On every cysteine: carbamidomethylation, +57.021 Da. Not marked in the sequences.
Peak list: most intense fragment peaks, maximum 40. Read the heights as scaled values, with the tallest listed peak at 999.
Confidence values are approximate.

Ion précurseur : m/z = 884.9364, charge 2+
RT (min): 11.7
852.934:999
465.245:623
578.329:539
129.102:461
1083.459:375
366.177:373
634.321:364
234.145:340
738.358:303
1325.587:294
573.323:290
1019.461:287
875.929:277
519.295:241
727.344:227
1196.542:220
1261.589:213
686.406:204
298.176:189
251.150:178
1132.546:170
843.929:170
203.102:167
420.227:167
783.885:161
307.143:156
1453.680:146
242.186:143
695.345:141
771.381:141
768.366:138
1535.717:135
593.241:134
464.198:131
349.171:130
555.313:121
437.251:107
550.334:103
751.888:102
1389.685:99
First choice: TTIKEISM[Oxidation]QKEDDSK, probability 0.99
Formula: C72H125N19O30S
Calculated mass: 1767.8560 Da
Precursor error: +1.2 ppm
Explained intensity: 63%
Bond coverage: 9 of 14
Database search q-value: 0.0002
Order taken from the database: S7-K10, S14-K15
Fragment assignments: [(129.102, "y1-H2O"), (203.102, "b2"), (234.145, "y2"), (298.176, "b3-H2O"), (349.171, "y3"), (464.198, "y4"), (555.313, "b5-H2O"), (573.323, "b5"), (593.241, "y5"), (686.406, "b6"), (695.345, "y12-CH4SO++"), (727.344, "y12++"), (751.888, "y13-CH4SO++"), (768.366, "b13++"), (783.885, "y13++"), (852.934, "parent-CH4SO++"), (875.929, "parent-H2O++"), (1019.461, "y9-CH4SO"), (1083.459, "y9"), (1132.546, "y10-CH4SO"), (1196.542, "y10"), (1261.589, "y11-CH4SO"), (1325.587, "y11"), (1389.685, "y12-CH4SO"), (1453.680, "y12"), (1535.717, "b13")]

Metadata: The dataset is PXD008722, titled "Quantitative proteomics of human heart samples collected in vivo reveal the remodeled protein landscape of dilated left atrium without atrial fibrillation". Material from Homo sapiens was analysed. Sample details: material: right atrium biopsy; clinical group: mitral valve regurgitation; fraction: 9. Protease for the digest: trypsin. The spectra come from Q Exactive, and fragmentation was by HCD.